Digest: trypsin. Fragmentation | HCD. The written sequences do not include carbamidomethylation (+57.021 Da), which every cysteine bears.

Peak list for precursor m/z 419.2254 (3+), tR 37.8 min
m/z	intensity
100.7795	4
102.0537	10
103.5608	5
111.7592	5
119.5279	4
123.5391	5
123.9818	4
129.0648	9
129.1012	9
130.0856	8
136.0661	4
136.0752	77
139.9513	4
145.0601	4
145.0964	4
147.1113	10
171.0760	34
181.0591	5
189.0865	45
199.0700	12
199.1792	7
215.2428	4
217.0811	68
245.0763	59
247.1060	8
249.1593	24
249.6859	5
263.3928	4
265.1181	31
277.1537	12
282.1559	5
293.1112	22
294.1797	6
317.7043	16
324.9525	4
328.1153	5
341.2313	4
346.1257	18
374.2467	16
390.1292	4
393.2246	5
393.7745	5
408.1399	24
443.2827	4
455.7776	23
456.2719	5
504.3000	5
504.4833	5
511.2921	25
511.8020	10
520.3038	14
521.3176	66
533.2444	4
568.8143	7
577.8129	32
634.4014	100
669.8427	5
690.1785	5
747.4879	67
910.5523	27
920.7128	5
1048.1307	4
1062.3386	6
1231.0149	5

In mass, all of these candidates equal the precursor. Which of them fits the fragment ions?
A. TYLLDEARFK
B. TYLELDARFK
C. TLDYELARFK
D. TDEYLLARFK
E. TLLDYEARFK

Answer: D
Matched b and y ion counts: 5 for A, 5 for B, 6 for C, 13 for D and 4 for E.

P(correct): 0.99
What each peak is: {"immonium E": 102.0537, "y1-H2O": 129.1012, "y1-NH3": 130.0856, "immonium Y": 136.0752, "y1": 147.1113, "a2": 189.0865, "b2-H2O": 199.0700, "b2": 217.0811, "DE internal": 245.0763, "EY-CO internal": 265.1181, "y2-NH3": 277.1537, "EY internal": 293.1112, "y2": 294.1797, "y5^2": 317.7043, "b3-H2O": 328.1153, "LAR internal": 341.2313, "b3": 346.1257, "y6^2": 374.2467, "DEY-H2O internal": 390.1292, "DEY internal": 408.1399, "y7^2": 455.7776, "y8-H2O^2": 511.2921, "y8^2": 520.3038, "y4": 521.3176, "y9^2": 577.8129, "y5": 634.4014, "y6": 747.4879, "y7": 910.5523}